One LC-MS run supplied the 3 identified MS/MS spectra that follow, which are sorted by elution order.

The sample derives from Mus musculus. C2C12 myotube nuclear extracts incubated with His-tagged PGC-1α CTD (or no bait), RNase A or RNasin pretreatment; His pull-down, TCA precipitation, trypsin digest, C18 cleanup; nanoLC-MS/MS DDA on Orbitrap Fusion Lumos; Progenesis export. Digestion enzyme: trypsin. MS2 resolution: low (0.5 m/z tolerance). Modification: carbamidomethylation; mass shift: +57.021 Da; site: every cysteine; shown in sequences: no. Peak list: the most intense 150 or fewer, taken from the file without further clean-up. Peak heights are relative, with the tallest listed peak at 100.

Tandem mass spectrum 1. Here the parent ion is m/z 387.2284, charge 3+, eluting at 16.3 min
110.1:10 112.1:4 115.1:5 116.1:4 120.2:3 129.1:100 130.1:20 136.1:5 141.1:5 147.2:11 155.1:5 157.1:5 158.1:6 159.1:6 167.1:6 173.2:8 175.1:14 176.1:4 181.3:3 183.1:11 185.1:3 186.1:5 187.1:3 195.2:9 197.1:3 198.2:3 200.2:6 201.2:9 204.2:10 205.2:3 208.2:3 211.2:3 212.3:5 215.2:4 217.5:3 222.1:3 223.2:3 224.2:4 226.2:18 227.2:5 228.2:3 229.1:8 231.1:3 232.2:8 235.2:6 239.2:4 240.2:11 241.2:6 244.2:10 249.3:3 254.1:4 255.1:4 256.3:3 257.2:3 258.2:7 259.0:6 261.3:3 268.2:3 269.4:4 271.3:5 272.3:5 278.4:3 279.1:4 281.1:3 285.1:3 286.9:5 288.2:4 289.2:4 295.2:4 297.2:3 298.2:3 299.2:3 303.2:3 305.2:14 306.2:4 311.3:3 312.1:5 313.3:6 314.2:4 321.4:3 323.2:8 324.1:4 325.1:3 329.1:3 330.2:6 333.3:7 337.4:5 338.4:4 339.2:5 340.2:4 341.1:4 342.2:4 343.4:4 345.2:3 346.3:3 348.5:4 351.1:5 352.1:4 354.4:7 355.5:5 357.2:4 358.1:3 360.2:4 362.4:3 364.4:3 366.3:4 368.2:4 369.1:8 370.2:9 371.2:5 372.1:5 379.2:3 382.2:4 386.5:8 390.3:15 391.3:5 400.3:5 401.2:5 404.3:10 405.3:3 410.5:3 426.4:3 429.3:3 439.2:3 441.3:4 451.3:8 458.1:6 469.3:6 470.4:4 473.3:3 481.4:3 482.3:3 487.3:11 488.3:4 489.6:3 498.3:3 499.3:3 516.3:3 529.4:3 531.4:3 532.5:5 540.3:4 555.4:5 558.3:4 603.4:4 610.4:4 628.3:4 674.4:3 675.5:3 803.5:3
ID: KVEEAAKVTGK
ID confidence: 98%
Modifications: none; Molecular formula: C50H90N14O17; Precursor error: +2.2 ppm; From protein: SWI/SNF complex subunit SMARCC2 (Smarcc2, Q6PDG5); Protein's organism: Mus musculus; Order not shown by the fragments: K1-E3, E4-A5
Peak annotations: 129.1 is y1-H2O, 147.2 is y1, 204.2 is y2, 305.2 is y3, 404.3 is y4, 405.3 is y4 isotope, 603.4 is y6, 628.3 is b6, 803.5 is y8

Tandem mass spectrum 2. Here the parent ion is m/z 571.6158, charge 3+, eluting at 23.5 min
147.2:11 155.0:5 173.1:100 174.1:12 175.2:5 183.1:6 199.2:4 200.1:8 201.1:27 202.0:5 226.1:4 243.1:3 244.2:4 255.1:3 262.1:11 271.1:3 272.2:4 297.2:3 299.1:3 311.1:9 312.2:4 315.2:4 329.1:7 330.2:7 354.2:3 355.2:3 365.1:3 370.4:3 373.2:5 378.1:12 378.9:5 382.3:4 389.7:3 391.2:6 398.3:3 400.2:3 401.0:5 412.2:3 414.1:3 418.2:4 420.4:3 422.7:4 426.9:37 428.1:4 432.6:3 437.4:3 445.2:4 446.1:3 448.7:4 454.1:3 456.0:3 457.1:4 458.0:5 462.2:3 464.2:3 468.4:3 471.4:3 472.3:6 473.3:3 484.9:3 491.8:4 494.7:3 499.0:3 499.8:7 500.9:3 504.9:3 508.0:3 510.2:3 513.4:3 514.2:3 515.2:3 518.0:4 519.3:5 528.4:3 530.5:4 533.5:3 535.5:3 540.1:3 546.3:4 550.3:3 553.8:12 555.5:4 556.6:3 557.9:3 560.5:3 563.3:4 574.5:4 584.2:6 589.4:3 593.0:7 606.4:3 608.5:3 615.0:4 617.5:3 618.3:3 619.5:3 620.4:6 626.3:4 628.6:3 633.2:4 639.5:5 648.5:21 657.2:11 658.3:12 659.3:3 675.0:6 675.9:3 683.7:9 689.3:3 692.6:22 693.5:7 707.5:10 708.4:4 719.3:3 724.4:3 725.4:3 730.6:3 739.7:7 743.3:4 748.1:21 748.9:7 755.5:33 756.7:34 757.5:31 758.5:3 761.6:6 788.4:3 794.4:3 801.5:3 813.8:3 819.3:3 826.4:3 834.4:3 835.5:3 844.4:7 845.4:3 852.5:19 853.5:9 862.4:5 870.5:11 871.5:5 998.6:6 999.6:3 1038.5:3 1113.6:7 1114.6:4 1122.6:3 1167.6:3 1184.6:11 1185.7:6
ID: SLEAQADKYSTKEDK
ID confidence: 99%
Modifications: none; Molecular formula: C72H117N19O29; Precursor error: -0.5 ppm; From protein: Tropomyosin beta chain (Tpm2, P58774); Protein's organism: Mus musculus; Order not shown by the fragments: S1-L2
Peak annotations: 147.2 is y1, 173.1 is a2, 201.1 is b2, 262.1 is y2, 391.2 is y3, 426.9 is y7-H2O++, 519.3 is y4, 620.4 is y5, 657.2 is y11++, 692.6 is y12++, 707.5 is y6, 708.4 is y6 isotope, 748.1 is y13-H2O++, 756.7 is y13++, 870.5 is y7, 871.5 is y7 isotope, 998.6 is y8, 999.6 is y8 isotope, 1113.6 is y9, 1114.6 is y9 isotope, 1184.6 is y10, 1185.7 is y10 isotope

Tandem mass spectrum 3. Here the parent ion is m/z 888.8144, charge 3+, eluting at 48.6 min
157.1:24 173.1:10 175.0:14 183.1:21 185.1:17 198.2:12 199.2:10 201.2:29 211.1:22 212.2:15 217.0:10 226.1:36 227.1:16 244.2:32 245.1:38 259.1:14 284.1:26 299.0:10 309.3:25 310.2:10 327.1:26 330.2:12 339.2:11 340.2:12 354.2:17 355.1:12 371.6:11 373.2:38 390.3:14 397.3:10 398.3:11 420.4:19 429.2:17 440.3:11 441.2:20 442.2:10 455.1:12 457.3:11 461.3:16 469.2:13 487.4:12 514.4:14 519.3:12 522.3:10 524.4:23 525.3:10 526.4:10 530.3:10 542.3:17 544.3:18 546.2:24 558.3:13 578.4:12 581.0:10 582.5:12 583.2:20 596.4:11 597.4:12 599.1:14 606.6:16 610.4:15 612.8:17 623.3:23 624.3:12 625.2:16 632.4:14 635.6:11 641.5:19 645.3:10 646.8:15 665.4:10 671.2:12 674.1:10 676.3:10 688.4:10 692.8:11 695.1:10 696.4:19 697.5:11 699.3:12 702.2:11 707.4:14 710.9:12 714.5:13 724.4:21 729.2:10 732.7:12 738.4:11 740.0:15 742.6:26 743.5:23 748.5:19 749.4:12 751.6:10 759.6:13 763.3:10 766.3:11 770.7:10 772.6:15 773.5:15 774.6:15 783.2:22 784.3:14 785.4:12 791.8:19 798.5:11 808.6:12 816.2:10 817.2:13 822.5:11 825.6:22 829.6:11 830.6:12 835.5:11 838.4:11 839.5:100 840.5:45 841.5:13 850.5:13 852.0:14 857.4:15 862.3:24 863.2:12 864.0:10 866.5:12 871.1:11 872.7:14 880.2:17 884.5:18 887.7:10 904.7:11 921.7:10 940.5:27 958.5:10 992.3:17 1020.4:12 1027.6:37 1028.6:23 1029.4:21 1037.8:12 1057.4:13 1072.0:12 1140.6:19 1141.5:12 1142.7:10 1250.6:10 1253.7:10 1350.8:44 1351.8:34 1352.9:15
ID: ISTPQTNTVPM(ox)KPLISTPPVSSQPK
ID confidence: 90%
Modifications: oxidation on M11; Molecular formula: C117H198N30O38S; Precursor error: +0.4 ppm; From protein: WW domain-containing adapter protein with coiled-coil (Wac, Q924H7); Protein's organism: Mus musculus; Order not shown by the fragments: I1-S2, T3-V9, P10-M11, S21-Q23, P24-K25
Peak annotations: 201.2 is b2, 226.1 is y2-H2O, 244.2 is y2, 546.2 is y5, 645.3 is y6, 724.4 is b7-H2O or y7-H2O, 740.0 is y14++, 742.6 is y7 or b7, 839.5 is y8, 840.5 is y8 isotope, 862.3 is y16++, 940.5 is y9, 1027.6 is y10, 1028.6 is y10 isotope, 1140.6 is y11, 1141.5 is y11 isotope, 1253.7 is y12, 1350.8 is y13, 1351.8 is y13 isotope